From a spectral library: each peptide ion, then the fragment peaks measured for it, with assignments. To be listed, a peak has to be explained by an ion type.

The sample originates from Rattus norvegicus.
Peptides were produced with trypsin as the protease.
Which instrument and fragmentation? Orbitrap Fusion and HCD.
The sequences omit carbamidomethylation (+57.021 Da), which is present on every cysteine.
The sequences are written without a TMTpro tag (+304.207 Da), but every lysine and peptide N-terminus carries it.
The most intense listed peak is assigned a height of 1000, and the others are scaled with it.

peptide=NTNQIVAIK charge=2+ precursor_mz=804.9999
> 1158.680|109 (b8)
> 1045.597|355 (b7)
> 1028.569|77 (b7-NH3)
> 974.560|436 (b6)
> 957.532|78 (b6-NH3)
> 946.566|53 (a6)
> 875.491|537 (b5)
> 858.464|77 (b5-NH3)
> 847.594|85 (y5)
> 847.497|177 (a5)
> 762.407|983 (b4)
> 745.379|82 (b4-NH3)
> 744.398|35 (b4-H2O)
> 734.510|324 (y4)
> 734.412|215 (a4)
> 635.442|523 (y3)
> 634.349|313 (b3)
> 606.355|57 (a3)
> 564.405|402 (y2)
> 520.306|182 (b2)
> 492.310|98 (a2)
> 451.320|1000 (y1)
> 419.258|384 (b1)
> 391.263|85 (a1)
> 356.193|38 (internal NQI)
> 344.157|49 (internal TNQ)
> 305.215|415 (intact tag)
> 243.109|40 (internal NQ)
> 216.098|34 (internal TN)
Estimated confidence: 0.99

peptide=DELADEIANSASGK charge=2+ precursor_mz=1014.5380
> 1362.673|60 (b10)
> 1295.674|99 (y10)
> 1275.633|91 (b9)
> 1180.645|169 (y9)
> 1161.597|216 (b8)
> 1090.559|468 (b7)
> 1062.564|103 (a7)
> 1051.607|78 (y8)
> 977.475|784 (b6)
> 949.480|106 (a6)
> 938.523|367 (y7)
> 867.485|270 (y6)
> 850.460|74 (y6-NH3)
> 848.432|1000 (b5)
> 753.442|306 (y5)
> 735.430|61 (y5-H2O)
> 733.406|417 (b4)
> 666.411|327 (y4)
> 662.368|509 (b3)
> 634.372|147 (a3)
> 595.374|474 (y3)
> 549.284|884 (b2)
> 521.290|244 (a2)
> 508.341|469 (y2)
> 451.320|408 (y1)
> 420.241|973 (b1)
> 305.214|344 (intact tag)
> 245.077|69 (internal DE)
Estimated confidence: 0.99

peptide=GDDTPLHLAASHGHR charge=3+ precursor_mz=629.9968
> 1195.643|87 (y11)
> 985.508|204 (y9)
> 903.475|634 (b6)
> 875.480|258 (a6)
> 848.449|644 (y8)
> 790.392|133 (b5)
> 772.381|70 (b5-H2O)
> 735.365|1000 (y7)
> 718.336|61 (y7-NH3)
> 717.354|70 (y7-H2O)
> 693.338|824 (b4)
> 675.327|341 (b4-H2O)
> 664.328|323 (y6)
> 592.290|806 (b3)
> 520.770|145 (b7++)
> 506.258|147 (y4)
> 477.263|238 (b2)
> 369.199|143 (y3)
> 362.236|61 (b1)
> 348.203|68 (internal PLH)
> 305.215|79 (intact tag)
> 251.151|236 (internal LH)
> 223.156|221 (internal LH-CO)
> 195.088|128 (internal HG)
> 175.119|583 (y1)
> 158.093|171 (y1-NH3)
> 157.108|57 (y1-H2O)
Estimated confidence: 0.98

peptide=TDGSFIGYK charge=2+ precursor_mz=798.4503
> 1145.582|75 (b8)
> 1117.584|90 (a8)
> 1075.610|192 (y7)
> 1018.588|52 (y6)
> 982.517|291 (b7)
> 931.558|70 (y5)
> 925.494|309 (b6)
> 897.498|121 (a6)
> 812.411|713 (b5)
> 794.400|173 (b5-H2O)
> 784.488|282 (y4)
> 784.417|351 (a5)
> 671.405|1000 (y3)
> 665.343|487 (b4)
> 647.332|129 (b4-H2O)
> 637.348|146 (a4)
> 614.383|266 (y2)
> 578.310|168 (b3)
> 521.289|815 (b2)
> 451.320|912 (y1)
> 406.262|285 (b1)
> 378.267|81 (a1)
> 305.214|557 (intact tag)
> 136.076|81 (immonium Y)
> 120.081|73 (immonium F)
Estimated confidence: 0.99